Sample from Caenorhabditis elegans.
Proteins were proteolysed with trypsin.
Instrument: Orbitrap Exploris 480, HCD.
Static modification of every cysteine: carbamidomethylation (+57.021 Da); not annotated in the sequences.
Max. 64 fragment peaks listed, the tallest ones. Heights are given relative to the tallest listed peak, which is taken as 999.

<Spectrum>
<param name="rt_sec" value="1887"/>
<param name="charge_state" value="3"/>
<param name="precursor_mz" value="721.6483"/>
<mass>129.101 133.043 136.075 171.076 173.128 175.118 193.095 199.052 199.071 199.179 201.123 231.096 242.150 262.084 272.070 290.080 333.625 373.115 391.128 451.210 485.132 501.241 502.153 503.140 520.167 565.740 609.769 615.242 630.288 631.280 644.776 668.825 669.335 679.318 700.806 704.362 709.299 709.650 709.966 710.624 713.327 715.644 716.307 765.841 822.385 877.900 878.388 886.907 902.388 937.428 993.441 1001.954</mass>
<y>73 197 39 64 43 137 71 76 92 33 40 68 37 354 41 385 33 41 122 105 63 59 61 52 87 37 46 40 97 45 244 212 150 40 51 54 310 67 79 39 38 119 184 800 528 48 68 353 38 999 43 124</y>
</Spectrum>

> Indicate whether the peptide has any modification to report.
The answer is no.

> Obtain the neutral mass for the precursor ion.
2161.923 Da [(m/z − 1.00728) × 3].

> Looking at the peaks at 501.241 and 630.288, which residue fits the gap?
The gap is 129.047, which matches glutamate (E), residue mass 129.043.

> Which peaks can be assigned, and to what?
y15++ at 937.428, y12++ at 765.841, y13++ at 822.385, b2 at 290.080, a2 at 262.084, y14++ at 886.907, y11++ at 709.299, y10++ at 644.776, a1 at 133.043, y1 at 175.118, y16++ at 1001.954, b3 at 391.128, precursor-H2O+++ at 715.644, y6++ at 451.210, y4 at 630.288, b4 at 520.167, internal ET at 231.096, y14-NH3++ at 878.388, b4-H2O at 502.153, y3 at 501.241, b12-H2O++ at 700.806, y14-H2O++ at 877.900, y16-NH3++ at 993.441, b2-H2O at 272.070, b3-H2O at 373.115, b5-H2O at 615.242, immonium Y at 136.075, y8++ at 565.740

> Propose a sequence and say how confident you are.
{"CETEILEASNDRDEYYR": "confident, 99%"}

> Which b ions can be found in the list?
b2, b3 and b4.